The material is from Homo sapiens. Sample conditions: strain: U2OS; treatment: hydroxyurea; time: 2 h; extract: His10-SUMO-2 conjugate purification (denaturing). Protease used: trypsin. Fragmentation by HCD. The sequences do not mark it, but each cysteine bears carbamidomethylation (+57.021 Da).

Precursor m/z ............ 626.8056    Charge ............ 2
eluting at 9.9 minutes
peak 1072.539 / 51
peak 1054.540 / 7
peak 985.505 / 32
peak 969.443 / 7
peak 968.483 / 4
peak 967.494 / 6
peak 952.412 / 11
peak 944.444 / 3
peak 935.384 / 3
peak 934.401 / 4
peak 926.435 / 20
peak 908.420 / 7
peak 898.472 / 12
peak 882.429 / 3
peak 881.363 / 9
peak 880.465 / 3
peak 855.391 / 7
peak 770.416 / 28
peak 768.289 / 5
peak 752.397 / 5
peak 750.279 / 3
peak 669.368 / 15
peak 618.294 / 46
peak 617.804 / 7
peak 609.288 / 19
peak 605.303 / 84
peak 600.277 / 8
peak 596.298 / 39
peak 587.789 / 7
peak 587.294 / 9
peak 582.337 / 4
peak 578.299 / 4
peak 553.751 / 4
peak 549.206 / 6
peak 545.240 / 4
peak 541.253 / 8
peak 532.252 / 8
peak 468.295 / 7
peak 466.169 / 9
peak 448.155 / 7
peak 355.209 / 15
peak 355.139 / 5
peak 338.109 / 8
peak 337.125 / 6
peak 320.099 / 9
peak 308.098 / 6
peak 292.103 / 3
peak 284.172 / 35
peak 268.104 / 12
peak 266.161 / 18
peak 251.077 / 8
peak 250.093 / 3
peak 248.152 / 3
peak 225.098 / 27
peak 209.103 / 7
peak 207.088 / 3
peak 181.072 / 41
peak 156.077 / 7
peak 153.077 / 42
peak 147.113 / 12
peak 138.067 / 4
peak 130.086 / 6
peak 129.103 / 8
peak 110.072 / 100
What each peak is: y1 147.113, y2 284.172, y3 355.209, y4 468.295, y5 582.337, y6 669.368, y7 770.416, y8 898.472, y9 985.505, y10 1072.539, b1 181.072, b2 268.104, b3 355.139, b9 969.443, b10(2+) 553.751, y1-H2O 129.103, y1-NH3 130.086, y2-H2O 266.161, y8-H2O 880.465, y9-H2O 967.494, y9-NH3 968.483, b2-H2O 250.093, b3-H2O 337.125, b4-NH3 466.169, b7-NH3 768.289, b9-NH3 952.412, b10-NH3(2+) 545.240, a1 153.077, p-H2O(2+) 617.804, p-NH3(2+) 618.294, internal-AH 209.103, Imm-H 110.072
Call: [+43.0058]-HSSQTSNLAHK
Confidence: 0.99
Modifications: carbamylation on the N-terminus | Chemical formula: C50H81N19O19 | Precursor mass error: +0.8 ppm | Share of listed intensity explained: 62% | Bonds covered: 10 of 10 | Protein's organism: Homo sapiens